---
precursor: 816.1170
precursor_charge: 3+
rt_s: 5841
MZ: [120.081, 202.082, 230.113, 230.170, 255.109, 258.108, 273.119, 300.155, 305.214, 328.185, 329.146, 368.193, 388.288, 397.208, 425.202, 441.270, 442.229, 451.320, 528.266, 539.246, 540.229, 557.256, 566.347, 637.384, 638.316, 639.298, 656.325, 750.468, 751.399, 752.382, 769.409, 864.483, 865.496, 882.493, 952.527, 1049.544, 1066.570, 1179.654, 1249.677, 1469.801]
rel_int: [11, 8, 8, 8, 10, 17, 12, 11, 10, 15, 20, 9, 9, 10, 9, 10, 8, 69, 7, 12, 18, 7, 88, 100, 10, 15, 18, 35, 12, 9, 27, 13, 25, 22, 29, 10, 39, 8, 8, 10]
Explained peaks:
- 451.32: y1
- 566.35: y2
- 637.38: y3
- 750.47: y4
- 865.50: y5
- 952.53: y6
- 1066.57: y7
- 1179.65: y8
- 258.11: b2
- 329.15: b3
- 442.23: b4
- 557.26: b5
- 656.33: b6
- 769.41: b7
- 882.49: b8
- 1049.54: y7-NH3
- 425.20: b4-NH3
- 539.25: b5-H2O
- 540.23: b5-NH3
- 638.32: b6-H2O
- 639.30: b6-NH3
- 751.40: b7-H2O
- 752.38: b7-NH3
- 864.48: b8-H2O
- 1249.68: b12-H2O
- 230.11: a2
- 202.08: internal NS
- 255.11: internal GNT-H2O
- 273.12: internal GNT
- 300.16: internal AID
- 328.19: internal IDV
- 441.27: internal IDVL
- 305.21: tag ion
Likeliest peptide: QEAIDVLLLGNTLNSDLADK[TMTpro]
Confidence in the match: 99%
Modified residues: a TMTpro tag on K20; Theoretical neutral mass: 2445.3287 Da; Precursor error: +0.2 ppm; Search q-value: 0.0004; From protein: Synaptojanin-1 (Synj1, Q62910); Protein's organism: Rattus norvegicus; Observed mass: 2445.329 Da

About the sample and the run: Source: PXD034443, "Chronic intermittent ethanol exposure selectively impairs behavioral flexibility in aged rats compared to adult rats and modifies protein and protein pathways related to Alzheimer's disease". Organism: Rattus norvegicus. Conditions of this sample: material: hippocampus; time: young adult (8 weeks old at start); tmt mix: ethanol gavage and water gavage rats; fraction: 20. The digesting enzyme was trypsin. The experiment used Q Exactive HF as its mass spectrometer.